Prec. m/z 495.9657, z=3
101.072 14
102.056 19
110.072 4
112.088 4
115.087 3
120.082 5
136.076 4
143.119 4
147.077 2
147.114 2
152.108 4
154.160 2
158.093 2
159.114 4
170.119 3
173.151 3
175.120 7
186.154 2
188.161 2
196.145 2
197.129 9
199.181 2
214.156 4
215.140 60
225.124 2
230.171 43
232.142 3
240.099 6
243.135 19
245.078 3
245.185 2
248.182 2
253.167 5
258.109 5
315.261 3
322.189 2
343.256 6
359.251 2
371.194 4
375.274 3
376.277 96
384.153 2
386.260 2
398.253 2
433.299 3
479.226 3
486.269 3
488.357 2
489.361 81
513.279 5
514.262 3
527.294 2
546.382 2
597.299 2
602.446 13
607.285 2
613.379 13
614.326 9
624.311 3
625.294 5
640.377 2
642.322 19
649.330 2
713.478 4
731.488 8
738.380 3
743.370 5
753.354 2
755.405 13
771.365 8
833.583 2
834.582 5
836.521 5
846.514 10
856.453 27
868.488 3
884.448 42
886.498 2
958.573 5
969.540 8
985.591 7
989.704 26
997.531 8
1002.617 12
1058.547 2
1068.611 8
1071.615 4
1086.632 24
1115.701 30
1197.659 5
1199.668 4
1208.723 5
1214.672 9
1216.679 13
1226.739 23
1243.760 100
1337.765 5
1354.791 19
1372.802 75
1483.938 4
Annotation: immonium Q 101.072 | immonium E 102.056 | immonium R-NH3 112.088 | a2 215.140 | b2-H2O 225.124 | intact tag 230.171 | EQ-H2O internal 240.099 | b2 243.135 | DE internal 245.078 | y2^2 245.185 | EQ internal 258.109 | y1-NH3 359.251 | b3 371.194 | y1 376.277 | QLR internal 398.253 | y2 489.361 | QLRD internal 513.279 | LRDE internal 514.262 | EQLR internal 527.294 | y3 602.446 | y8-H2O^2 613.379 | b5 640.377 | y4-H2O 713.478 | y4 731.488 | b6-NH3 738.380 | b6 755.405 | y5 846.514 | a7 856.453 | b7 884.448 | a8 969.540 | y6-NH3 985.591 | b8 997.531 | y6 1002.617 | y7 1115.701 | y8-NH3 1226.739 | y8 1243.760 | y9-H2O 1354.791 | y9 1372.802
Plausible peptides:
- LEQLRDEILK[+229.1629] (confidence 99%)
Modified residues: a TMT 6/10/11-plex tag on K10 | Precursor mass error: -0.8 ppm | Matched intensity: 73% | Cleavages seen: 9 of 9 | Observed mass: 1484.875 Da | Residues the ladder does not order: none

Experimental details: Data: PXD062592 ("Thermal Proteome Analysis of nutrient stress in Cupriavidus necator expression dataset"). Organism(s): Cupriavidus necator H16. The sample: strain: H16; material: cells. The proteins were cleaved with trypsin. Tandem mass spectra were obtained on Q Exactive. Fragments with a clear isotope pattern were recalculated as singly charged ions.